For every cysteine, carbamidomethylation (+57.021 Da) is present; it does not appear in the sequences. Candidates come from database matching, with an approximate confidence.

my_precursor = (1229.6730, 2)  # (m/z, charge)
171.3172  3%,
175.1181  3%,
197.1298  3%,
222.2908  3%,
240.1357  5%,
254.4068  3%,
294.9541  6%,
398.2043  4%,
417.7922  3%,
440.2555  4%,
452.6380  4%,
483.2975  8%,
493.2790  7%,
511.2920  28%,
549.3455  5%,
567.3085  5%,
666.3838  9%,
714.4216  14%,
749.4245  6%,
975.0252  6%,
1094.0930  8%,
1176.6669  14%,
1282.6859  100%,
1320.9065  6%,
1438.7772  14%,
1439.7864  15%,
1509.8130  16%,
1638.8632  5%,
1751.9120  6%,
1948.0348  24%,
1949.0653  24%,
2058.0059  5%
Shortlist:
  TGLPAAPVLEAGVPQQQSPLDLTR [90%]
Formula: C108H180N30O35 | Mass error: +3.5 ppm | Intensity explained: 77% | Bonds covered: 10 of 23 | Protein's organism: Homo sapiens | Measured neutral mass: 2457.331 Da | Order not fixed by the main ion series: T1-L3, P4-A5, P7-V8, G12-V13, P14-S18, P19-T23
Fragment ions:
171.3172  3% n/a,
175.1181  3% y1,
197.1298  3% int. PV,
222.2908  3% n/a,
240.1357  5% int. PAA,
254.4068  3% n/a,
294.9541  6% n/a,
398.2043  4% n/a,
417.7922  3% n/a,
440.2555  4% b5,
452.6380  4% n/a,
483.2975  8% a6,
493.2790  7% b6-H2O,
511.2920  28% b6,
549.3455  5% int. PAAPVL,
567.3085  5% n/a,
666.3838  9% n/a,
714.4216  14% y6,
749.4245  6% n/a,
975.0252  6% n/a,
1094.0930  8% y21++,
1176.6669  14% b13,
1282.6859  100% y11,
1320.9065  6% n/a,
1438.7772  14% y13,
1439.7864  15% y13 iso1,
1509.8130  16% y14,
1638.8632  5% y15,
1751.9120  6% y16,
1948.0348  24% y18,
1949.0653  24% n/a,
2058.0059  5% n/a

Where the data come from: Taxonomy: Homo sapiens. MS/MS fragmentation: HCD.